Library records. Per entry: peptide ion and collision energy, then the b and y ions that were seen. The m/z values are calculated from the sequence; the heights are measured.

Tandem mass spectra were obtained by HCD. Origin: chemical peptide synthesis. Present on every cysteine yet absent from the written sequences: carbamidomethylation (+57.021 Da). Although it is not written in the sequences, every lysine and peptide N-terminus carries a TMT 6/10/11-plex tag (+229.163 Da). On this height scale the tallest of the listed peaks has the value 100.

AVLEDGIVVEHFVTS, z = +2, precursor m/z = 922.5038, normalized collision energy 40
207.098 | 5 y2; 301.207 | 33 b1; 400.276 | 42 b2; 513.360 | 27 b3; 590.293 | 3 y5
642.402 | 21 b4; 696.390 | 7 b11 2+; 757.429 | 40 b5; 814.451 | 100 b6; 927.535 | 87 b7
1026.603 | 47 b8; 1125.672 | 16 b9; 1254.714 | 19 b10

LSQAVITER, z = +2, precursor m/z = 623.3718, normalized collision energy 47
175.119 | 100 y1; 304.162 | 13 y2; 343.254 | 31 b1; 405.209 | 11 y3; 430.286 | 22 b2
518.293 | 8 y4; 558.345 | 65 b3; 617.362 | 4 y5; 629.382 | 88 b4; 688.399 | 7 y6
728.450 | 32 b5; 816.457 | 3 y7; 841.534 | 4 b6; 903.489 | 13 y8; 942.582 | 1 b7

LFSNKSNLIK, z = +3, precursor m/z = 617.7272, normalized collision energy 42
343.254 | 71 b1; 376.276 | 100 y1; 489.360 | 45 y2; 490.323 | 25 b2; 524.831 | 9 b5 2+
568.347 | 9 b6 2+; 577.355 | 16 b3; 580.892 | 6 y6 2+; 602.444 | 15 y3; 625.369 | 46 b7 2+
637.913 | 9 y7 2+; 681.429 | 21 y8 2+; 681.911 | 40 b8 2+; 691.398 | 13 b4; 716.487 | 17 y4
738.453 | 11 b9 2+; 754.964 | 31 y9 2+; 803.519 | 26 y5; 1249.730 | 5 b7